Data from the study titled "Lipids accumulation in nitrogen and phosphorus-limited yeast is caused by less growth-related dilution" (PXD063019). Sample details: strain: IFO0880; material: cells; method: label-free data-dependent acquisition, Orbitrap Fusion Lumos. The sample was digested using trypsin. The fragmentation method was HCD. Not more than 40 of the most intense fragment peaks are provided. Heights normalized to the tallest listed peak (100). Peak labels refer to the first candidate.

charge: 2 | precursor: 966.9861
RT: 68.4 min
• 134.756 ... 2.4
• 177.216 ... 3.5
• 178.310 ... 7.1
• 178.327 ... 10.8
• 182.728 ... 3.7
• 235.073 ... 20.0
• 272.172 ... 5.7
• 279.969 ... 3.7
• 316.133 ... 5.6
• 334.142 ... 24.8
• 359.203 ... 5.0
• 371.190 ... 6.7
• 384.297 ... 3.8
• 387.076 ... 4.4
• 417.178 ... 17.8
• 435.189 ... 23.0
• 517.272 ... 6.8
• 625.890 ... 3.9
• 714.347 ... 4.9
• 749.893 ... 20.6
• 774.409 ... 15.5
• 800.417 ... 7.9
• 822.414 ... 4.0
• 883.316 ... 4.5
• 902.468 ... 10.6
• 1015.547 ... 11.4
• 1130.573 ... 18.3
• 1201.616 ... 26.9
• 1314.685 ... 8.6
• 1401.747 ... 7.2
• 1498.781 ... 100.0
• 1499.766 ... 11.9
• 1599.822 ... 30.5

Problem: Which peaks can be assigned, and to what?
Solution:
y2	272.172
y3	359.203
y5	517.272
y8	774.409
y9	902.468
y10	1015.547
y11	1130.573
y12	1201.616
y13	1314.685
y14	1401.747
y15	1498.781
y15^2	749.893
y16	1599.822
y16^2	800.417
b2	235.073
b3	334.142
b4	435.189
b3-18	316.133
b4-64	371.190
b4-18	417.178
b7-18	714.347

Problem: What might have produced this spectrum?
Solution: M(+15.99)SVTPSLADLQGSLGTSPR
Match confidence: 99%

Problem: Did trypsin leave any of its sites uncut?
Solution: There are none.

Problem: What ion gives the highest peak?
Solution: The ion y15 gives the peak at m/z 1498.781; it corresponds to the last 15 residues (PSLADLQGSLGTSPR), charge 1+.

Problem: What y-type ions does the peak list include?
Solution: y2, y3, y5, y8, y9, y10, y11, y12, y13, y14, y15 and y16.